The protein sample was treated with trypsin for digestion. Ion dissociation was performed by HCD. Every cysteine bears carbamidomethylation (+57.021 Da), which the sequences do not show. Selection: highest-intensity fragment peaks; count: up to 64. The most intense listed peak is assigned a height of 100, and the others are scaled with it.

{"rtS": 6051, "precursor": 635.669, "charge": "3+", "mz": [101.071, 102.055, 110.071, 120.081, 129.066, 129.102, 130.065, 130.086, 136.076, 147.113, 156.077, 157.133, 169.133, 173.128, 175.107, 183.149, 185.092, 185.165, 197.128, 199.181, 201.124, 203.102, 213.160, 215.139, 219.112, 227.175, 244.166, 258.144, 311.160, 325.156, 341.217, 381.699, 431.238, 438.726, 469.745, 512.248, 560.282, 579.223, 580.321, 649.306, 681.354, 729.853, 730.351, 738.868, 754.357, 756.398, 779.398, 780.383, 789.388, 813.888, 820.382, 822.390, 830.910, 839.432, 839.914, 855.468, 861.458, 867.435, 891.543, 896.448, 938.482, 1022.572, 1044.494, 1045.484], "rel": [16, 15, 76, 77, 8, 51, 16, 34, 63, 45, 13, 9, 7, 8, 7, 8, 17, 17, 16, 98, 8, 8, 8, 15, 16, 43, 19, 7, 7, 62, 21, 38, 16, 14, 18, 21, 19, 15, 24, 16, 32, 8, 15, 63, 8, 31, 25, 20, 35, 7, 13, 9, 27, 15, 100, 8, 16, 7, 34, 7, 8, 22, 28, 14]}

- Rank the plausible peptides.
  LLTTN(deam)SDHMTFLQRVK
Confidence in the match: 99%

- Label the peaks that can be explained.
  101.071 → immonium Q
110.071 → immonium H
120.081 → immonium F
129.102 → y1-H2O
130.086 → y1-NH3
147.113 → y1
175.107 → internal TT-CO
185.092 → internal TT-H2O
197.128 → internal LT-H2O
199.181 → a2
203.102 → internal TT
215.139 → internal LT
227.175 → b2
560.282 → y14^3
580.321 → y9^2
681.354 → y11^2
729.853 → y12-H2O^2
730.351 → y12-NH3^2
738.868 → y12^2
780.383 → y13-H2O^2
789.388 → y13^2
830.910 → y14-H2O^2
839.914 → y14^2
891.543 → y7
896.448 → y15^2
1022.572 → y8